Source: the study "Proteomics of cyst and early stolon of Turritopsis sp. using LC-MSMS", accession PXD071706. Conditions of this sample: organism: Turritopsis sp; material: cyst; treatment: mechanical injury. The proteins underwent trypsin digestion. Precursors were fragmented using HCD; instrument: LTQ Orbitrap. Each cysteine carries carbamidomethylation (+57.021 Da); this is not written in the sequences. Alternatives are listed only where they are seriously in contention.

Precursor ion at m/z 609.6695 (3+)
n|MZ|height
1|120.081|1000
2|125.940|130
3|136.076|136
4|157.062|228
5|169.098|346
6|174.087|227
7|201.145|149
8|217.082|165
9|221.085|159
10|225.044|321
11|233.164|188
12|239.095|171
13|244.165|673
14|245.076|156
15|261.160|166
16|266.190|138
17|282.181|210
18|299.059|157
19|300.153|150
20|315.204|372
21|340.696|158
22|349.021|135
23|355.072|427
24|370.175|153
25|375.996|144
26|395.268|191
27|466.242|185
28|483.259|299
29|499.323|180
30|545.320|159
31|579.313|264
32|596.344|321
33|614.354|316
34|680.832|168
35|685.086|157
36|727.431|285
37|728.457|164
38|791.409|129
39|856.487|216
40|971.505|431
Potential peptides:
* NSPAIIFIDELDAIAPK - 99%
Modifications: none
Mass error: +2.2 ppm
Backbone bonds with an ion: 10 of 16
Measured neutral mass: 1825.987 Da
Stretches of unproven order: N1-A4, F7-I8, A13-I14, P16-K17
Ions assigned: 120.081 imm. F | 169.098 PA internal | 174.087 a_2 | 217.082 DE-CO internal | 233.164 IF-CO internal | 244.165 y_2 | 245.076 DE internal | 261.160 IF internal | 282.181 PAI internal | 315.204 y_3 | 370.175 b_4 | 395.268 PAII internal | 483.259 b_5 | 499.323 y_5 | 579.313 b_6-NH3 | 596.344 b_6 | 614.354 y_6 | 727.431 y_7 | 856.487 b_8 | 971.505 b_9